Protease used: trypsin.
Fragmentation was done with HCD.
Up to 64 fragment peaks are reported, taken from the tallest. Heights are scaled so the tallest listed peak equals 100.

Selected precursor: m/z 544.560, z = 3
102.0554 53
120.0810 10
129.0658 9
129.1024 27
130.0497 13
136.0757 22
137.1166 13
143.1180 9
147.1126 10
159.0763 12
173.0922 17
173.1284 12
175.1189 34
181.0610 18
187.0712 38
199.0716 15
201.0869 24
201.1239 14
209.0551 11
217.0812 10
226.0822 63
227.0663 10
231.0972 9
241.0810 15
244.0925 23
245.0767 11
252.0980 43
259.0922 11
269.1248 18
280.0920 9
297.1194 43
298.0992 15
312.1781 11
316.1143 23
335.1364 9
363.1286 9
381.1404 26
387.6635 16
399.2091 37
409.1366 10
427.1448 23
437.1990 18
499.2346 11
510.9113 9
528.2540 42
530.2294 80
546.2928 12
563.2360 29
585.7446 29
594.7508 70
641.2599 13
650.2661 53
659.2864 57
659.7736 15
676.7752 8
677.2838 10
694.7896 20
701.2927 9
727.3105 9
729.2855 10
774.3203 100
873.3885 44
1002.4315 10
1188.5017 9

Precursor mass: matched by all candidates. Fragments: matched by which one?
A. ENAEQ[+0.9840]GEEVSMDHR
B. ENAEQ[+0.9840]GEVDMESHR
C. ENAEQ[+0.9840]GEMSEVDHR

Choice B (ENAEQ[+0.9840]GEVDMESHR).

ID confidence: near certain
Identified fragments:
102.0554: a1
159.0763: int. Q[+0.9840]G-CO
173.0922: int. AE-CO
175.1189: y1
187.0712: int. Q[+0.9840]G
199.0716: int. ES-H2O
201.0869: int. AE
217.0812: int. ES
226.0822: b2-H2O
227.0663: b2-NH3
231.0972: int. EQ[+0.9840]-CO
241.0810: int. EQ[+0.9840]-H2O
244.0925: b2
259.0922: int. EQ[+0.9840]
297.1194: b3-H2O
312.1781: y2
316.1143: int. EQ[+0.9840]G
387.6635: y6^2
399.2091: y3
427.1448: b4-NH3
437.1990: y7^2
528.2540: y4
530.2294: y9^2
585.7446: y10-H2O^2
594.7508: y10^2
650.2661: y11-H2O^2
659.2864: y5
694.7896: y12^2
774.3203: y6
873.3885: y7
1002.4315: y8
1188.5017: y10